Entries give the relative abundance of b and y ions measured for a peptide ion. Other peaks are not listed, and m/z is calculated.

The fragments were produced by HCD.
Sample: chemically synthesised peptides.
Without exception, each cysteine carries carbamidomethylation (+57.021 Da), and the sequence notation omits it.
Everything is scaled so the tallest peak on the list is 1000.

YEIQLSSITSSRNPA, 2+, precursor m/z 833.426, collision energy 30
<pre>
(187.1077, 380) [y2]
(293.1132, 120) [b2]
(301.1506, 90) [y3]
(406.1973, 250) [b3]
(423.2274, 60) [y8(2+)]
(457.2518, 120) [y4]
(534.2559, 220) [b4]
(544.2838, 100) [y5]
(631.3158, 350) [y6]
(647.3399, 160) [b5]
(732.3635, 560) [y7]
(845.4476, 210) [y8]
(932.4796, 500) [y9]
(1019.5116, 1000) [y10]
(1132.5957, 300) [y11]
(1260.6543, 180) [y12]
(1365.7009, 50) [b12]
(1479.7438, 80) [b13]
</pre>

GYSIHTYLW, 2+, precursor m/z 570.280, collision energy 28
<pre>
(205.0972, 1000) [y1]
(221.0921, 80) [b2]
(308.1241, 30) [b3]
(318.1812, 200) [y2]
(411.6927, 20) [b7(2+)]
(468.2347, 20) [b8(2+)]
(558.2671, 80) [b5]
(659.3148, 100) [b6]
(719.3511, 50) [y5]
(822.3781, 410) [b7]
(832.4352, 30) [y6]
(919.4672, 200) [y7]
(935.4622, 800) [b8]
</pre>

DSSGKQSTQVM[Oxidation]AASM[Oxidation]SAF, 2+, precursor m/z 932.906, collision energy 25
<pre>
(166.0863, 140) [y1]
(324.1554, 190) [y3]
(471.1908, 250) [y4]
(475.2147, 190) [b5]
(558.2228, 700) [y5]
(583.2614, 110) [b11(2+)]
(603.2733, 360) [b6]
(618.7799, 260) [b12(2+)]
(629.2599, 330) [y6]
(654.2985, 290) [b13(2+)]
(690.3053, 370) [b7]
(697.8145, 320) [b14(2+)]
(700.2971, 400) [y7]
(771.3322, 320) [b15(2+)]
(788.3607, 180) [y15(2+)]
(791.3530, 330) [b8]
(814.8481, 400) [b16(2+)]
(831.8767, 230) [y16(2+)]
(847.3325, 730) [y8]
(850.3667, 600) [b17(2+)]
(919.4116, 570) [b9]
(946.4009, 450) [y9]
(1018.4800, 1000) [b10]
(1074.4595, 220) [y10]
(1165.5154, 580) [b11]
(1175.5071, 90) [y11]
(1236.5525, 390) [b12]
(1307.5896, 750) [b13]
</pre>

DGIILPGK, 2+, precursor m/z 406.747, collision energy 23
<pre>
(147.1128, 20) [y1]
(173.0557, 60) [b2]
(204.1343, 40) [y2]
(264.1812, 30) [y5(2+)]
(286.1397, 390) [b3]
(301.1870, 890) [y3]
(320.7232, 110) [y6(2+)]
(399.2238, 100) [b4]
(414.2711, 490) [y4]
(512.3079, 20) [b5]
(527.3552, 1000) [y5]
(640.4392, 50) [y6]
</pre>

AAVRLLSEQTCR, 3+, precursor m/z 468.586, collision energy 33
<pre>
(143.0815, 230) [b2]
(175.1190, 220) [y1]
(199.6292, 50) [b4(2+)]
(218.6023, 30) [y3(2+)]
(242.1499, 20) [b3]
(256.1712, 50) [b5(2+)]
(282.6316, 10) [y4(2+)]
(312.7132, 20) [b6(2+)]
(335.1496, 220) [y2]
(356.2292, 20) [b7(2+)]
(398.2510, 250) [b4]
(436.1973, 690) [y3]
(511.3351, 330) [b5]
(564.2559, 690) [y4]
(581.8035, 150) [y9(2+)]
(624.4191, 370) [b6]
(631.3377, 1000) [y10(2+)]
(666.8563, 510) [y11(2+)]
(693.2985, 230) [y5]
(711.4512, 240) [b7]
(780.3305, 360) [y6]
(840.4938, 180) [b8]
(893.4146, 30) [y7]
(968.5524, 20) [b9]
(1006.4986, 40) [y8]
</pre>